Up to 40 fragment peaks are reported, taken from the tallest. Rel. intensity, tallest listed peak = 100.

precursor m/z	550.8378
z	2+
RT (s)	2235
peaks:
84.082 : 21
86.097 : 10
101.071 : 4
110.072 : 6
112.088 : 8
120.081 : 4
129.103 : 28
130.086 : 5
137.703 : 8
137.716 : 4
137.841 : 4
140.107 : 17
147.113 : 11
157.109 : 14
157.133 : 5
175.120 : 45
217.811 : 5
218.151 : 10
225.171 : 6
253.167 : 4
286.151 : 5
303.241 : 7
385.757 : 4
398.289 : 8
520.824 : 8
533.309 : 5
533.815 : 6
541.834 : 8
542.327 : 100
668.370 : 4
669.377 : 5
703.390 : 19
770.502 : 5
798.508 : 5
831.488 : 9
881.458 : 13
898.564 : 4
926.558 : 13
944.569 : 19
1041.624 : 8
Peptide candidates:
- RLKPFGVQR, 99%
Backbone bonds with an ion: 5 of 8
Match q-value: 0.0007
Protein: Glyoxylate reductase/hydroxypyruvate reductase (GRHPR, Q9UBQ7)
Protein positions: 171-179
Organism: Homo sapiens
Ion assignments:
m/z 542.327: parent-NH3++
m/z 175.120: y1
m/z 84.082: Imm-K-NH3
m/z 944.569: y8
m/z 703.390: y6
m/z 157.109: y1-H2O
m/z 926.558: b8
m/z 86.097: Imm-L/I
m/z 831.488: y7
m/z 398.289: b3
m/z 541.834: parent-H2O++
m/z 112.088: Imm-R-NH3
m/z 798.508: b7
m/z 770.502: a7
m/z 286.151: y2-NH3
m/z 120.081: Imm-F
m/z 101.071: Imm-Q
m/z 253.167: b2-NH3
m/z 898.564: a8

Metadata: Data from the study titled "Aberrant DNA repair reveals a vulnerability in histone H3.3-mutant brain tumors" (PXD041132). Sample origin: Homo sapiens. Sample conditions: strain: U2OS; material: cells (histone gel bands from total extract). Peptides were generated by digestion with trypsin. Spectra from Q Exactive HF, fragmentation method HCD.